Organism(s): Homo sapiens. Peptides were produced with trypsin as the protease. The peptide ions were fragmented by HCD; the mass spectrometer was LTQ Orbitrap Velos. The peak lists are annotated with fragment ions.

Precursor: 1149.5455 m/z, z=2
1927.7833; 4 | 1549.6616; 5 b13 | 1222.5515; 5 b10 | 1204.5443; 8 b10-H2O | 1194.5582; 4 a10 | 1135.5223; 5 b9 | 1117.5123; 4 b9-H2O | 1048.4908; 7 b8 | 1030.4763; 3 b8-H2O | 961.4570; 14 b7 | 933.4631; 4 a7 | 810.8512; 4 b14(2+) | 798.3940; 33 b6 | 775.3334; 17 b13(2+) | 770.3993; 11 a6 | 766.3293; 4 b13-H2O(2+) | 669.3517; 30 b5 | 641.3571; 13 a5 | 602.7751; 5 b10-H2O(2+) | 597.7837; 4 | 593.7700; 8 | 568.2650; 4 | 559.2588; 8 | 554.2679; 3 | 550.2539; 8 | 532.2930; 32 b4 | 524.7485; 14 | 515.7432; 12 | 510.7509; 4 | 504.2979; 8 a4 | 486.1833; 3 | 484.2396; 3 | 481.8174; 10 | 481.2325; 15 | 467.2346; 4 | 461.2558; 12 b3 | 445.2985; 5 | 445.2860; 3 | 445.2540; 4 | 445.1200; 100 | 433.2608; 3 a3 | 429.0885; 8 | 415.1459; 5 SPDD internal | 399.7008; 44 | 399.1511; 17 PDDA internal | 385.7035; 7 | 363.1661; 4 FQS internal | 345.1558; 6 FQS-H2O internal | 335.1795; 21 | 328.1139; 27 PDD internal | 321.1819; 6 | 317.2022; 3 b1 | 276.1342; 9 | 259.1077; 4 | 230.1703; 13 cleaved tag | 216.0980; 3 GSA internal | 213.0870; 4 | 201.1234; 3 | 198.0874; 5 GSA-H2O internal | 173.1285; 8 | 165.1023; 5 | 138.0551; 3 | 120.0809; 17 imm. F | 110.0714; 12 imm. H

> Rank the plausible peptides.
(+229.16)-SGSAHEYSSSPDDAIFQSLA
ID confidence: 99%

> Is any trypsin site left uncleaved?
Missed sites: 0.

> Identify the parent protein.
Carboxypeptidase E (CPE, P16870), residues 263 to 282.

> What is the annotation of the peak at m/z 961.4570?
The ion b7 accounts for m/z 961.4570: the first 7 residues (SGSAHEY), charge 1+.

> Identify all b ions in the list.
b1, b3, b4, b5, b6, b7, b8, b9, b10, b13 and b14.